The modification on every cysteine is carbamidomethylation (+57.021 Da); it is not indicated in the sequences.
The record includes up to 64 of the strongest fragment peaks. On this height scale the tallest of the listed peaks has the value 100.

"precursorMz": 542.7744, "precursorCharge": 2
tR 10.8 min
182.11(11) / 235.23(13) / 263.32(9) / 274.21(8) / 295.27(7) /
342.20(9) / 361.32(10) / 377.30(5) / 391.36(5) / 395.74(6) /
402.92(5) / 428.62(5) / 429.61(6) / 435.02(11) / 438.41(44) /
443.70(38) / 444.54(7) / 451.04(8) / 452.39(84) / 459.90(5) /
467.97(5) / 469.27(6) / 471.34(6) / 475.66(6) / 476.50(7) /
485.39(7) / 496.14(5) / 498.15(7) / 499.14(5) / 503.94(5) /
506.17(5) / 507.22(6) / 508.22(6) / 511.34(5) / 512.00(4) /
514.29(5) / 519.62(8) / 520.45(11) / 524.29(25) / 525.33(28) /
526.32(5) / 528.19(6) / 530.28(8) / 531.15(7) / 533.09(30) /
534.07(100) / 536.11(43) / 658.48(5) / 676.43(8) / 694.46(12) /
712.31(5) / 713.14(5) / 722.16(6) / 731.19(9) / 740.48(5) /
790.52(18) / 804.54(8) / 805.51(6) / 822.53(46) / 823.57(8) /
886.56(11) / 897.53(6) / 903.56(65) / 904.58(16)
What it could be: {"YVQRENLY": "99%"}
Modified residues: none; Calculated mass: 1083.5349 Da; Matched intensity: 47%; Cleavages seen: 6 of 7; Source protein: Netrin-G2 (NTNG2, Q96CW9); Position in protein: 265-272; Organism: Homo sapiens; Neutral mass: 1083.534 Da; Residues the ladder does not order: Y1-V2
Labelled peaks: 182.11 y1, 235.23 a2, 263.32 b2, 274.21 b4^2, 295.27 y2, 452.39 b7^2 or y7-18^2, 530.28 b4-17, 534.07 precursor-18^2, 658.48 b5-18, 676.43 b5, 694.46 y5, 790.52 b6, 804.54 y6-18, 822.53 y6, 823.57 y6 13C, 886.56 b7-17, 903.56 b7

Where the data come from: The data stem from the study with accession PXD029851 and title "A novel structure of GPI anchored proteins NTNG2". The sample under study is from Homo sapiens. Conditions of this sample: strain: Expi293F; material: purified protein from PI-PLC-released cell supernatant; genotype: transient expression of HA-NTNG2; extract: HA affinity purification, in-gel chymotrypsin digest. Digestion was done with chymotrypsin. Measured on LTQ Orbitrap Velos. Low-resolution MS/MS; allow 0.5 m/z on fragment masses.